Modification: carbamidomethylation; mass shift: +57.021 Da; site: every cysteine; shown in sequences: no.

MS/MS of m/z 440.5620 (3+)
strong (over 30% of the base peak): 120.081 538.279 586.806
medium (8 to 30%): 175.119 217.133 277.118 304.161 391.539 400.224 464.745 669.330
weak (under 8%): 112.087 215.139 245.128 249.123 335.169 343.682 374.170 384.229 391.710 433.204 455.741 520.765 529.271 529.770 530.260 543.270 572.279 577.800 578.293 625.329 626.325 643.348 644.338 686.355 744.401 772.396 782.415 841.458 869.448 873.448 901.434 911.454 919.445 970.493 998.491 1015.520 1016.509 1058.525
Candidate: FPFELPREER [confident, 99%]
Formula: C61H90N16O17
Monoisotopic mass: 1318.6670 Da
Precursor mass error: -2.1 ppm
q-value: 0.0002
Neutral mass: 1318.664 Da
Specificity: one end was not made by the enzyme
Stretches of unproven order: P6-R7
Peaks accounted for:
y1: 175.119
y2: 304.161
y3: 433.204
y5: 686.355
y5(2+): 343.682
y6(2+): 400.224
y7(2+): 464.745
y8(2+): 538.279
y9(2+): 586.806
y9(3+): 391.539
b2: 245.128
b8: 1016.509
y4-NH3: 572.279
y5-NH3: 669.330
y5-NH3(2+): 335.169
y6-NH3: 782.415
y6-NH3(2+): 391.710
y7-NH3: 911.454
y7-H2O(2+): 455.741
y8-NH3: 1058.525
y8-H2O(2+): 529.271
y8-NH3(2+): 529.770
y9-H2O(2+): 577.800
y9-NH3(2+): 578.293
a2: 217.133
internal FE-CO: 249.123
internal FE: 277.118
internal PFE: 374.170
Imm-R-NH3: 112.087
Imm-F: 120.081

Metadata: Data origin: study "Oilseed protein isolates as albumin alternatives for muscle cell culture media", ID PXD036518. The sample: organism: Glycine max; material: soybean protein isolate; extract: alkaline extraction, acid precipitation, soluble at pH 7.2, ultrafiltration 3 kDa. The sample was digested using trypsin. Fragmentation was carried out by HCD, with Orbitrap Exploris 480 as the instrument.